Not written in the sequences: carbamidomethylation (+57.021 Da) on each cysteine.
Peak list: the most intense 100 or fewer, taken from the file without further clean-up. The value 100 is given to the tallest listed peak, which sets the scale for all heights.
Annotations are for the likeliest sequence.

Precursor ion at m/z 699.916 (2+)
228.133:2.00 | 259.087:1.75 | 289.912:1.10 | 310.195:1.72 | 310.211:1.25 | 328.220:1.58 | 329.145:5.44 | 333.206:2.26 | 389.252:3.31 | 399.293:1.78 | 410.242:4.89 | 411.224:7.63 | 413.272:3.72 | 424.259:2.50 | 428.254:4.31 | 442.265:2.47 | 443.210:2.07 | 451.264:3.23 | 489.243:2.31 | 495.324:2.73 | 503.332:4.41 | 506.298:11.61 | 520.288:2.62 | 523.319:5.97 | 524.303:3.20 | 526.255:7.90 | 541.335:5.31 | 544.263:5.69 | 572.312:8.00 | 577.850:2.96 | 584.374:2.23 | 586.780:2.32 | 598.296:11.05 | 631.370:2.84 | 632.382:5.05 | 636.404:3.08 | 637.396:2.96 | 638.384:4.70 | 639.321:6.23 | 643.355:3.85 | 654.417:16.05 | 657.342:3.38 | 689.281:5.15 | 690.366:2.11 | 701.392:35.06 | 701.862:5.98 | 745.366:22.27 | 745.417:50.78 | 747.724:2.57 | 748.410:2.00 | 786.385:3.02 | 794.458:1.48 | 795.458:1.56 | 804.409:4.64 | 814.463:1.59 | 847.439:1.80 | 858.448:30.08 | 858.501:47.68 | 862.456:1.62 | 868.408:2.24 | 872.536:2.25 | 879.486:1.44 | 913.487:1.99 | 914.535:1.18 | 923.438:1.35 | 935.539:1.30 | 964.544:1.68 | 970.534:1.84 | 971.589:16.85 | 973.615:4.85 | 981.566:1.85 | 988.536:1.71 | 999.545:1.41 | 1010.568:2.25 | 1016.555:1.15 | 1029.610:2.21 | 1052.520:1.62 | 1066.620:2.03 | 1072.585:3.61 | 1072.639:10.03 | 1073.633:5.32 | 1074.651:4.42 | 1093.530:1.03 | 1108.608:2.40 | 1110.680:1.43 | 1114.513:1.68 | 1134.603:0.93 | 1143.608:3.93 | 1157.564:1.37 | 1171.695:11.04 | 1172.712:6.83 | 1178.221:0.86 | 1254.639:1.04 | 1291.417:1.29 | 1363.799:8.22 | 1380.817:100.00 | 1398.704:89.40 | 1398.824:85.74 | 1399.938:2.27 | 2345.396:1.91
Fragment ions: b2 at 228.13; int. TLL-H2O at 310.21; int. TLL at 328.22; y2 at 389.25; b4-H2O at 410.24; b4-NH3 at 411.22; int. VVTL at 413.27; b4 at 428.25; int. TLLN at 442.27; b5-H2O at 523.32; b5-NH3 at 524.30; b5 at 541.34; y9-NH3(2+) at 577.85; y4 at 631.37; b6-H2O at 636.40; b6-NH3 at 637.40; b6 at 654.42; y5 at 745.42; y6 at 858.50; b8-H2O at 879.49; y7 at 971.59; b9 at 1010.57; y8 at 1072.64; y8+i at 1073.63; y9 at 1171.70; precursor at 1398.82
ID: QVVTLLNELK[hydroxyisobutyryl]R
P(correct): 0.90
Alternative assignments: n/a
Modifications: hydroxyisobutyrylation on K10
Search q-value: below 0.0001
Neutral mass: 1397.817 Da

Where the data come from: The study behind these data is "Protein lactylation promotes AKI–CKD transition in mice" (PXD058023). Sample: Mus musculus. Sample details: material: kidney. For digestion, trypsin was used. Tandem mass spectra were obtained on timsTOF Pro. These are deconvoluted peaks, so an ion of higher charge, the precursor included, can appear at its 1+ m/z.